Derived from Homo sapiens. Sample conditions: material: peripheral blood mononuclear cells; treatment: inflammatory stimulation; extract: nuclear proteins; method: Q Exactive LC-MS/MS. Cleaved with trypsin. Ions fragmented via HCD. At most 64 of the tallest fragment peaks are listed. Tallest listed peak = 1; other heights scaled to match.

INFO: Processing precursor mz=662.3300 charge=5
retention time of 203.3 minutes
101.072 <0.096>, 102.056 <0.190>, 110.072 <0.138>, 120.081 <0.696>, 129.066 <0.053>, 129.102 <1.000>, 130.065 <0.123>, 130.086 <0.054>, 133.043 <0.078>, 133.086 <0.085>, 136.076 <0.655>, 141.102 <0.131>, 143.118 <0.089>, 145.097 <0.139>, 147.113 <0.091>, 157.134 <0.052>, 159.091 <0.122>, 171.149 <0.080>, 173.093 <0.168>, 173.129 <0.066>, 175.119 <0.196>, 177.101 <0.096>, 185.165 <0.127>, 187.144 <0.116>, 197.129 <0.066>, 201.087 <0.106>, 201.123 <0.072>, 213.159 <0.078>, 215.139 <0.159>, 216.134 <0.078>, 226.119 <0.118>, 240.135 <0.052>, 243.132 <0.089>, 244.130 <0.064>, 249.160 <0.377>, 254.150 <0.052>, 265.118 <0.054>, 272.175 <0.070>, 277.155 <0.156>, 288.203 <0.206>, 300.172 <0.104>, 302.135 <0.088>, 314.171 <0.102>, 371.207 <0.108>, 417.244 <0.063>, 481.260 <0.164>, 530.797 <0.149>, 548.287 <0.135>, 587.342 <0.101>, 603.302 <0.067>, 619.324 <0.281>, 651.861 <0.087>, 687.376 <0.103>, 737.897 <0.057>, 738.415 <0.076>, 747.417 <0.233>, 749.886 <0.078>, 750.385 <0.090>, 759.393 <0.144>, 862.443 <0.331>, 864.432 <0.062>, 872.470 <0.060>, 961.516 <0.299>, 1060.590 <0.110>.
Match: IYESKYWKEEC(+57.02)FGLTAELVVDKAMELR, high
PTMs: carbamidomethylation on C11 | Chemical formula: C150H231N35O45S2 | Calculated mass: 3306.6305 Da | Intensity explained: 65% | Source protein: Pre-mRNA-splicing factor 38A (PRPF38A, Q8NAV1) | Residues: 29-55 | Observed mass: 3306.614 Da | Stretches of unproven order: I1-Y2, E3-L14
What each peak is:
mz,ion
102.06,imm E
120.08,imm F
133.04,imm C(cam)
136.08,imm Y
145.10,TA-CO internal
159.09,imm W
173.09,TA internal
175.12,y1
185.17,LV-CO internal
187.14,LT-CO internal
197.13,LT-H2O internal
201.09,AE internal
213.16,LV internal
215.14,LT internal
216.13,SK internal
243.13,EL internal
244.13,DK internal
249.16,a2
277.16,b2
288.20,y2
302.14,TAE internal
314.17,AEL internal
417.24,y3
481.26,y8^2
530.80,y9^2
548.29,y4
587.34,y10^2
619.32,y5
651.86,y11^2
687.38,y12^2
737.90,y13^2
747.42,y6
862.44,y7
961.52,y8
1060.59,y9